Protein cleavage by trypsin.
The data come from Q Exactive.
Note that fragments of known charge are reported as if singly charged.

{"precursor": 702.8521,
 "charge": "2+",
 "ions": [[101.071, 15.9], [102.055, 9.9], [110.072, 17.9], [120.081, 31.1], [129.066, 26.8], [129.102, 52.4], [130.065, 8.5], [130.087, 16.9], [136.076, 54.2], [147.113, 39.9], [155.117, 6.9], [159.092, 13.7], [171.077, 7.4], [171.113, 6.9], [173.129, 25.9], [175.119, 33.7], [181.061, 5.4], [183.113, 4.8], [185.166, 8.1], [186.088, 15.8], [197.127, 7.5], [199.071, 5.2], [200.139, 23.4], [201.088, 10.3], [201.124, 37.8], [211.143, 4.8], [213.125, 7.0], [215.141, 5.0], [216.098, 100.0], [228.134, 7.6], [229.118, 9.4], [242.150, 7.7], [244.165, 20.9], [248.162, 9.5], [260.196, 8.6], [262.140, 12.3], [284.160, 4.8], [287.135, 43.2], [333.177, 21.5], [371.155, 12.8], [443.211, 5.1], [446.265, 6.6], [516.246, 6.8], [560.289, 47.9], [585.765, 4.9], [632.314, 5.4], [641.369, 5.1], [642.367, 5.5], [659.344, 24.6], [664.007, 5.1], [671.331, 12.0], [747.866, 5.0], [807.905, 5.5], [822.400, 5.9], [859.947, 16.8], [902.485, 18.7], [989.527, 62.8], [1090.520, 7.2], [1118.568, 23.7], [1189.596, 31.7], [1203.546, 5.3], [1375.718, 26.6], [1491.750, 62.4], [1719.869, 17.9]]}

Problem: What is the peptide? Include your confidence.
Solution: TNAESTLQNLADK (0.99)

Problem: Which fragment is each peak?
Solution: 147.113 (y1), 262.140 (y2), 333.177 (y3), 446.265 (y4), 989.527 (y9), 1118.568 (y10), 1189.596 (y11), 216.098 (b2), 287.135 (b3), 129.102 (y1-H2O), 130.087 (y1-NH3), 671.331 (y6-NH3), 199.071 (b2-NH3), 101.071 (Q immonium), 102.055 (E immonium)

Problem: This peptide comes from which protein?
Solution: Leucine-rich repeat-containing protein 51 (Tb08.29O9.270, Q580G7), residues 439 to 451.

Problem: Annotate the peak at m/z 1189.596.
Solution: The peak at m/z 1189.596 is assigned to y11, which represents the last 11 residues (AESTLQNLADK), charge 1+.

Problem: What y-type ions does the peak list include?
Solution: y1, y2, y3, y4, y9, y10 and y11.